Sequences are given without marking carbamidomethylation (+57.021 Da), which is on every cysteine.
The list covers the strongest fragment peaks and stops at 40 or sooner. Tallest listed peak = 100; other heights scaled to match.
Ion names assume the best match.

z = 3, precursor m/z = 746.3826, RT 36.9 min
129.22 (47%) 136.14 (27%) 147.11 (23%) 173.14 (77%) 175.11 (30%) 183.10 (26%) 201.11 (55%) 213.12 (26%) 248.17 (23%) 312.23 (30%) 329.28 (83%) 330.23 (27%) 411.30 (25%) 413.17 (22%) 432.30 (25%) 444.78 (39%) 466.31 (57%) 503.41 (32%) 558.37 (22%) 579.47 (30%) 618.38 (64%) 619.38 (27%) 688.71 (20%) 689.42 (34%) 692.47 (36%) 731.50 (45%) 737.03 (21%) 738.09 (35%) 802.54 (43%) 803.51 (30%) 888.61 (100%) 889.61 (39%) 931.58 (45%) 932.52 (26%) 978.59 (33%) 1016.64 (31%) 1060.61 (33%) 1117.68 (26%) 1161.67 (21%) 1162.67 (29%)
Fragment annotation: 175.11 y1; 329.28 y3; 466.31 y4; 579.47 y5; 692.47 y6; 888.61 y8; 444.78 y8 2+; 1016.64 y10; 1117.68 y11; 731.50 y14 2+; 201.11 b2; 558.37 b6; 183.10 b2-H2O; 173.14 a2; 312.23 b3-NH3 or y3-NH3; 889.61 y8 13C
Match: SLQASAM(ox)AQTDTGAPVIIHPGR, firm, 99%
Modifications: oxidation on M7 | Mass error: -0.5 ppm | Cleavages seen: 11 of 21 | Residues the ladder does not order: S1-L2, Q3-A6, M7-A8, Q9-D11, G13-A14, P15-V16, P20-G21

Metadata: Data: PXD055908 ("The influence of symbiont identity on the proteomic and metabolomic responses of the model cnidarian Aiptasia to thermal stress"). Biological source: Exaiptasia diaphana. Recorded for this sample: material: host tissue fraction (symbionts removed). Enzymatic digestion was performed using trypsin. Instrument used: Orbitrap Fusion Lumos. Fragmentation used: HCD. Expect fragment mass errors of up to 0.5 m/z.